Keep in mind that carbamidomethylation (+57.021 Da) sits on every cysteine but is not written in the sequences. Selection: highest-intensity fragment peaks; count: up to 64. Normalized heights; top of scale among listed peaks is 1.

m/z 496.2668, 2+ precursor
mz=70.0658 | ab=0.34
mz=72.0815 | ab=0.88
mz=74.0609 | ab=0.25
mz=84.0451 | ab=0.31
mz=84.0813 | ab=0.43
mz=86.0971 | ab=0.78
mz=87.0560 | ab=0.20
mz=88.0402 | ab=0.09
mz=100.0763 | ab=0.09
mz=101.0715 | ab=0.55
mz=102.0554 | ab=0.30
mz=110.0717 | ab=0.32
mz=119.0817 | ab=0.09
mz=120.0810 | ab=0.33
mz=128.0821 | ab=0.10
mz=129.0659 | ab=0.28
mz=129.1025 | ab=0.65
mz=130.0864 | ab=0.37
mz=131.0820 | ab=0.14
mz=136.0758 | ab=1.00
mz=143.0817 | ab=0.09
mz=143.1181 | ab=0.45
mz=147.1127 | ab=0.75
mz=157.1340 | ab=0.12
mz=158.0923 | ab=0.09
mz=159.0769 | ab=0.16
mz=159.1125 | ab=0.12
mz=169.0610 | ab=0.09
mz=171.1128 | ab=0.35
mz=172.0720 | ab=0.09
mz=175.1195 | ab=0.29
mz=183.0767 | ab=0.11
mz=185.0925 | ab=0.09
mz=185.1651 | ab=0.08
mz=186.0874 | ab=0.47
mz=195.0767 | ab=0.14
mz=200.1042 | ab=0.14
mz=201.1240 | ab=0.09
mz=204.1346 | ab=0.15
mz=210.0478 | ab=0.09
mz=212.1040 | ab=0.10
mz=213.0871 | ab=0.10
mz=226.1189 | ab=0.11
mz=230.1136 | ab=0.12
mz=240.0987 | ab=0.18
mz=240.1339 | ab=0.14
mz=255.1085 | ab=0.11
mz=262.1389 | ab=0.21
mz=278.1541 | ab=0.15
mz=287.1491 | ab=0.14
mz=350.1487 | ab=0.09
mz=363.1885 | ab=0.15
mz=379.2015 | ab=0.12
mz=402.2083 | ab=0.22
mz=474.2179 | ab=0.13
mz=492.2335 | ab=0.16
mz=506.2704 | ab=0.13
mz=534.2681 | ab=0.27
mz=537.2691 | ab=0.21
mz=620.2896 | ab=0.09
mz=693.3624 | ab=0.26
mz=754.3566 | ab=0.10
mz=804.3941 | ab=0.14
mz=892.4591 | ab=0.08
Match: VAQGVSATMK, 99%
Molecular formula: C41H74N12O14S
Theoretical neutral mass: 990.5168 Da
Share of listed intensity explained: 41%
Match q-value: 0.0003
Observed mass: 990.519 Da
Order not shown by the fragments: G4-V5, S6-A7
Annotation:
- y1, 147.1127
- y2, 278.1541
- y3, 379.2015
- y5, 537.2691
- y7, 693.3624
- y9, 892.4591
- b2, 171.1128
- y1-H2O, 129.1025
- y1-NH3, 130.0864
- y8-NH3, 804.3941
- y8-H2O++, 402.2083
- a2, 143.1181
- V immonium, 72.0815
- T immonium, 74.0609
- Q-NH3 immonium, 84.0451
- K-NH3 immonium, 84.0813
- Q immonium, 101.0715

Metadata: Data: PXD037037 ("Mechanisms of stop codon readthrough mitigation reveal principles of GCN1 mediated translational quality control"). The study's record names Caenorhabditis elegans and Homo sapiens. The protease used was trypsin. Note that the data were acquired on Q Exactive HF with HCD fragmentation.